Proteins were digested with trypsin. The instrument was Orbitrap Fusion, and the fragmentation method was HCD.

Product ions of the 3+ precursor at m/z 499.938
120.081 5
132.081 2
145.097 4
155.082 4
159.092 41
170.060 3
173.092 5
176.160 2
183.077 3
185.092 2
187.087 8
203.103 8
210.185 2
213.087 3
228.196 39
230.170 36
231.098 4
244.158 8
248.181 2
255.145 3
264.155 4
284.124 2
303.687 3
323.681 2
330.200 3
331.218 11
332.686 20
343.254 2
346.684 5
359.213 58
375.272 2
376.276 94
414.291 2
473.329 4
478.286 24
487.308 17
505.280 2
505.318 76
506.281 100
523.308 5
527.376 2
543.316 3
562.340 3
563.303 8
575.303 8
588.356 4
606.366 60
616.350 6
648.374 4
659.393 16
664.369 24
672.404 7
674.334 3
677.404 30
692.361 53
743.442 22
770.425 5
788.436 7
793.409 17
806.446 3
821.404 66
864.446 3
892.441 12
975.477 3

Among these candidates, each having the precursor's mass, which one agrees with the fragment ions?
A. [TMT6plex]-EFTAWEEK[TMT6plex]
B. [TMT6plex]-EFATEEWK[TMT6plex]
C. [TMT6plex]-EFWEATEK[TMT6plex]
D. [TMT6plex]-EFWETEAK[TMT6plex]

Option: C; peptide: [TMT6plex]-EFWEATEK[TMT6plex]. A count of matched b and y ions gives 5 for A, 3 for B, 11 for C and 7 for D.

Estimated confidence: almost certain, 99%
Fragment matches: 120.081 (imm(F)), 145.097 (internal AT-CO), 155.082 (internal AT-H2O), 159.092 (imm(W)), 173.092 (internal AT), 203.103 (internal TE-CO), 213.087 (internal TE-H2O), 230.170 (tag ion), 231.098 (internal TE), 244.158 (y2-H2O²⁺), 303.687 (y3²⁺), 330.200 (y4-H2O²⁺), 331.218 (a1), 359.213 (b1), 376.276 (y1), 478.286 (a2), 487.308 (y2-H2O), 505.318 (y2), 506.281 (b2), 588.356 (y3-H2O), 606.366 (y3), 659.393 (y4-H2O), 664.369 (a3), 677.404 (y4), 692.361 (b3), 788.436 (y5-H2O), 793.409 (a4), 806.446 (y5), 821.404 (b4), 864.446 (a5), 892.441 (b5), 975.477 (b6-H2O)